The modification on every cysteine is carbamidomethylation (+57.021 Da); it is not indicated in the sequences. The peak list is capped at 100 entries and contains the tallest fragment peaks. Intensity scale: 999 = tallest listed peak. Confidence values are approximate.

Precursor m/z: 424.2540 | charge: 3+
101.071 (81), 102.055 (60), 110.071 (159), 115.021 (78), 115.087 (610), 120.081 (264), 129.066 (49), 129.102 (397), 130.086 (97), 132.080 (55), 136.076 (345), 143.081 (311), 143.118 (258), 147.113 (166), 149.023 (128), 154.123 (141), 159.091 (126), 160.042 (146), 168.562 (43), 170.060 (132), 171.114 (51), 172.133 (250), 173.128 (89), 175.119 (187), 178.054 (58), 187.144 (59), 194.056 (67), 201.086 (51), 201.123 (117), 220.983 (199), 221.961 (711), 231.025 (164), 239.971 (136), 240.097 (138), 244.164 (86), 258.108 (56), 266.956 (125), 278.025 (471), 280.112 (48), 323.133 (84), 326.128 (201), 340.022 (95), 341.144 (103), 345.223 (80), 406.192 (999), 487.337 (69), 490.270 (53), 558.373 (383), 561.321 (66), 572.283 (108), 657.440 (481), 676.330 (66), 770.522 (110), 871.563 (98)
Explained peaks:
mz,ion
101.071,immonium Q
102.055,immonium E
115.087,a2
129.102,y1-H2O
130.086,y1-NH3
143.081,b2
147.113,y1
487.337,y4
558.373,y5
657.440,y6
770.522,y7
871.563,y8
Sequences that fit:
1) AAEQTIVAALRK (very high)
Modifications: none
Elemental formula: C55H99N17O17
Calculated mass: 1269.7405 Da
Precursor mass error: -0.2 ppm
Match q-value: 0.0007
Neutral mass: 1269.740 Da
Residues whose order the peaks leave open: E3-Q4, A9-R11

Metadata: The digesting enzyme was trypsin. The data come from Orbitrap Fusion. Fragment peaks have been charge-reduced to 1+ wherever their charge could be determined.